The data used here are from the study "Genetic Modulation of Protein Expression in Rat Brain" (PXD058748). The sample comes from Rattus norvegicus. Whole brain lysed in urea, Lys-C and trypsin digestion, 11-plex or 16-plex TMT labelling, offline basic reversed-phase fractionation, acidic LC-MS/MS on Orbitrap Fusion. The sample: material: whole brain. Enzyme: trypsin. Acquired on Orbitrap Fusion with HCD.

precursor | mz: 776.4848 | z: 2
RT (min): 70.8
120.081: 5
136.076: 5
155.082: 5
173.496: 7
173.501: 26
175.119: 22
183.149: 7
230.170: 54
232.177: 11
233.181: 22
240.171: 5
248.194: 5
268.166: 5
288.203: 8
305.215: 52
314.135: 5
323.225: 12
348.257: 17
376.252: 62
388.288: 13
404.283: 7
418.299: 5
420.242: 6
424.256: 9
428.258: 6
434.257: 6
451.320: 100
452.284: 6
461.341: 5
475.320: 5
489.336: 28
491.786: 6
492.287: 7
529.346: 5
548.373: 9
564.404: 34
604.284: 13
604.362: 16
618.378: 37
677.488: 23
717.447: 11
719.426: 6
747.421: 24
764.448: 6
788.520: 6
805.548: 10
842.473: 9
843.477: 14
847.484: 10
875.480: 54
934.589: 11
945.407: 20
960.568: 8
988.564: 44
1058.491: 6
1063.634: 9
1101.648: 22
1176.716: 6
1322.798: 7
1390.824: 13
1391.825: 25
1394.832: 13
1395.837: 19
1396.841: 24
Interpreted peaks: 305.215 tag ion, 348.257 a(1), 376.252 b(1), 451.320 y(1), 461.341 a(2), 489.336 b(2), 564.404 y(2), 618.378 b(3), 677.488 y(3), 719.426 a(4), 747.421 b(4), 788.520 y(4)-NH3, 805.548 y(4), 847.484 a(5), 875.480 b(5), 934.589 y(5), 960.568 a(6), 988.564 b(6), 1063.634 y(6), 1101.648 b(7), 1176.716 y(7)
Hits:
* [+304.2071]-ALEEQLLK[+304.2071] 0.99
Elemental formula: C58[13C]14H124N12[15N]4O20; Calculated monoisotopic mass: 1550.9529 Da; Bonds covered: 7 of 7; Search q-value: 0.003; Protein match: Cysteine-rich hydrophobic domain 2 (Chic2, A0A8I6A1Z0); Residues: 17-24; Protein's organism: Rattus norvegicus; Observed mass: 1550.955 Da